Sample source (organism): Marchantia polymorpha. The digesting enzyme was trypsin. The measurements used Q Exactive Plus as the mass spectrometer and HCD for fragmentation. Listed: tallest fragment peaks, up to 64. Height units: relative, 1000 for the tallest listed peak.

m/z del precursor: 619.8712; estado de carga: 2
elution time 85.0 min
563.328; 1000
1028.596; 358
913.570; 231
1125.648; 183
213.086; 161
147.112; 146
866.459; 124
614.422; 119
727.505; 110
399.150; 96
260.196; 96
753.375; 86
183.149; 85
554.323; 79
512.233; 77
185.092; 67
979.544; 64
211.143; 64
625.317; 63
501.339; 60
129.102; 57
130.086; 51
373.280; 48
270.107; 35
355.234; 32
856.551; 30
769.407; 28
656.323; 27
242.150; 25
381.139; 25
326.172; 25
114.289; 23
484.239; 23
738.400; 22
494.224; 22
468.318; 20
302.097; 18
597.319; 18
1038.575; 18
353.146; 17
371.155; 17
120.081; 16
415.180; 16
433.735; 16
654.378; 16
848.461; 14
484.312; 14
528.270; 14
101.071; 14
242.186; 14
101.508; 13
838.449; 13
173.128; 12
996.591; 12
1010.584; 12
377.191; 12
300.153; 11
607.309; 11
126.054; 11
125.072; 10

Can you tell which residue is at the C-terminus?
It is lysine (K).

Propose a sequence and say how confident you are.
IPDGEILQIIK
How sure: 99%
Not ruled out: none

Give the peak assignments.
101.07 → imm(Q)
129.10 → y(1)-H2O
130.09 → y(1)-NH3
147.11 → y(1)
183.15 → a(2)
185.09 → int(PD-CO)
211.14 → b(2)
213.09 → int(PD)
242.15 → int(LQ)
242.19 → y(2)-H2O
260.20 → y(2)
270.11 → int(PDG)
300.15 → int(GEI)
302.10 → int(DGE)
326.17 → b(3)
355.23 → int(ILQ)
373.28 → y(3)
399.15 → int(PDGE)
415.18 → int(DGEI)
468.32 → int(ILQI)
484.24 → a(5)
484.31 → y(4)-NH3
494.22 → b(5)-H2O
501.34 → y(4)
512.23 → b(5)
554.32 → y(10)-H2O 2+
563.33 → y(10) 2+
597.32 → a(6)
607.31 → b(6)-H2O
614.42 → y(5)
625.32 → b(6)
727.51 → y(6)
738.40 → b(7)
856.55 → y(7)
866.46 → b(8)
913.57 → y(8)
979.54 → b(9)
1010.58 → y(9)-H2O
1028.60 → y(9)
1125.65 → y(10)

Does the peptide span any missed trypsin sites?
No site was missed.

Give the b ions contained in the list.
b2, b3, b5, b6, b7, b8 and b9.

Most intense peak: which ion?
What appears at m/z 563.328 is y(10) 2+, namely the last 10 residues (PDGEILQIIK), charge 2+.